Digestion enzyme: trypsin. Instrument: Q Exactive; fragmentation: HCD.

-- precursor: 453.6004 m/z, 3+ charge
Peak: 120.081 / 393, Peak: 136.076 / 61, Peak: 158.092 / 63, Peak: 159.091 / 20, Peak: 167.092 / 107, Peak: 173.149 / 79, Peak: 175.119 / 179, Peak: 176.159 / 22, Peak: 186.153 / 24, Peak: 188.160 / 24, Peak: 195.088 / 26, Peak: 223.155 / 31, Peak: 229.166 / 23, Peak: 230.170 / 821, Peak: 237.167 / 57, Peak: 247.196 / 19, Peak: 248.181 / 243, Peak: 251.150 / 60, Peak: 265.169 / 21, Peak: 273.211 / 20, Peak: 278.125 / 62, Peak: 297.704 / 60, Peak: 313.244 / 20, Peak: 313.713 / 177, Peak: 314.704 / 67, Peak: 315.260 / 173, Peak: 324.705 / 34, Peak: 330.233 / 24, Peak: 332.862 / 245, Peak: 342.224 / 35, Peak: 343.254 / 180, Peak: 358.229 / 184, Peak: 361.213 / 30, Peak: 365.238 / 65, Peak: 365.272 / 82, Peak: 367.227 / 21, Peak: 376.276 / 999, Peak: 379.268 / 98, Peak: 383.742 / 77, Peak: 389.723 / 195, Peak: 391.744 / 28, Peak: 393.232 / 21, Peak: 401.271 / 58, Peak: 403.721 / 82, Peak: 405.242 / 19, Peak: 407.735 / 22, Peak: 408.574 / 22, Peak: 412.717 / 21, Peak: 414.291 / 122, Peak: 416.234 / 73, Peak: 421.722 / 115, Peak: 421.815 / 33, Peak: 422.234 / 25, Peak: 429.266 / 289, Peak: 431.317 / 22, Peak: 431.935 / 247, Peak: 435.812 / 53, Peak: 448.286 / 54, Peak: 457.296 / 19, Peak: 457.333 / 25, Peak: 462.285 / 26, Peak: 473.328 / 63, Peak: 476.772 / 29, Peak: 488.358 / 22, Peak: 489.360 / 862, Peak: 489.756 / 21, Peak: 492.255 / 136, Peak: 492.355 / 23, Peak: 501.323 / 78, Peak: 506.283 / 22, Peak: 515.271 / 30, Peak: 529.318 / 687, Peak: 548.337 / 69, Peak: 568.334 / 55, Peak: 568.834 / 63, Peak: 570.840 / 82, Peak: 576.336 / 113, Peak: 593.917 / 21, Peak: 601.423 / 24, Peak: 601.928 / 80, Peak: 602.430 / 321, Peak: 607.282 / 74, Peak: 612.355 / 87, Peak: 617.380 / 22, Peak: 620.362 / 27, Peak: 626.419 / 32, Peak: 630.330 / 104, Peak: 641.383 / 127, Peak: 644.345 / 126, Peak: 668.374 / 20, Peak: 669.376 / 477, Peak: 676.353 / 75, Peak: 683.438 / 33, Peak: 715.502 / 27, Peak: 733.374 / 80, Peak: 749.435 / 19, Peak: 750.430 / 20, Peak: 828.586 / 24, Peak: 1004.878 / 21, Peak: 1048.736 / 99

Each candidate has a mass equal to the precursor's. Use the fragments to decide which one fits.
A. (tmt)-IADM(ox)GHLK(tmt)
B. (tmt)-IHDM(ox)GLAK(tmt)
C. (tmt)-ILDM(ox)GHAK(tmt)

The answer is (tmt)-IADM(ox)GHLK(tmt), option A. Count of matched b and y ions: 11 for A, 3 for B and 4 for C.

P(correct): 99%
Fragment ions: 376.276 (y1), 489.360 (y2), 626.419 (y3), 313.713 (y3^2), 683.438 (y4), 342.224 (y4^2), 343.254 (b1), 414.291 (b2), 529.318 (b3), 676.353 (b4), 733.374 (b5), 612.355 (b4-64), 669.376 (b5-64), 315.260 (a1), 501.323 (a3), 230.170 (intact tag)